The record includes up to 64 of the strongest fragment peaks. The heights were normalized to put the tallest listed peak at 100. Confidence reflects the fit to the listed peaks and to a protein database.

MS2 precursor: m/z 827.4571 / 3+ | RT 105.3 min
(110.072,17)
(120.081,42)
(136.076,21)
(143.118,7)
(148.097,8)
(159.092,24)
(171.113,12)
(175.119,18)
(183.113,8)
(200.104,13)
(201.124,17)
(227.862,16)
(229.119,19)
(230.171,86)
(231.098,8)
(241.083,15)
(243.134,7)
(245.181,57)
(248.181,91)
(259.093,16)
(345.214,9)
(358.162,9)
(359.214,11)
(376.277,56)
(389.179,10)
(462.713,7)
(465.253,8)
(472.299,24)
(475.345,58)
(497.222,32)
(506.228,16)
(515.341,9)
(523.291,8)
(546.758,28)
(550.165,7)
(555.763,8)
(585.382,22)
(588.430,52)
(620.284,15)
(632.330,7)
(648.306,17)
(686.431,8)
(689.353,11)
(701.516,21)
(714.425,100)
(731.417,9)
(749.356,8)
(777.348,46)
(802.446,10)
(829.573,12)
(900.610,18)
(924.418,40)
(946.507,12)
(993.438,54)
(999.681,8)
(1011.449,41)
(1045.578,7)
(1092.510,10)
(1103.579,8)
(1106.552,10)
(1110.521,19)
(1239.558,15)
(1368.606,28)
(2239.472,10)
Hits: {"[+229.1629]-SDTDEFSVEELVAQLLVK[+229.1629]": "99%"}
Molecular formula: C105[13C]8H184N22[15N]2O37 | Mass error: +1.3 ppm | Explained intensity: 45% | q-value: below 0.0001 | Protein match: Hypoxia up-regulated protein 1 (Grp170, O46067) | Protein positions: 126-143 | Organism: Drosophila melanogaster
What each peak is: 230.171 cleaved tag, 475.345 y2, 376.277 y1, 993.438 b7-H2O, 588.430 y3, 777.348 b5, 120.081 imm F, 1011.449 b7, 924.418 b6, 1368.606 b10, 701.516 y4, 1110.521 b8, 900.610 y6, 648.306 b4, 1239.558 b9, 829.573 y5, 1092.510 b8-H2O, 358.162 VEE internal, 999.681 y7, 749.356 a5

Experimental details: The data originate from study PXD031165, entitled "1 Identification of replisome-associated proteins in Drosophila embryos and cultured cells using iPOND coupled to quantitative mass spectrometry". Biological source: Drosophila melanogaster. The sample: extract: iPOND streptavidin pull-down of EdU-labelled nascent chromatin; multiplexed conditions: EdU pulse and thymidine chase replicates. The sample was digested using trypsin. The data were collected using HCD fragmentation.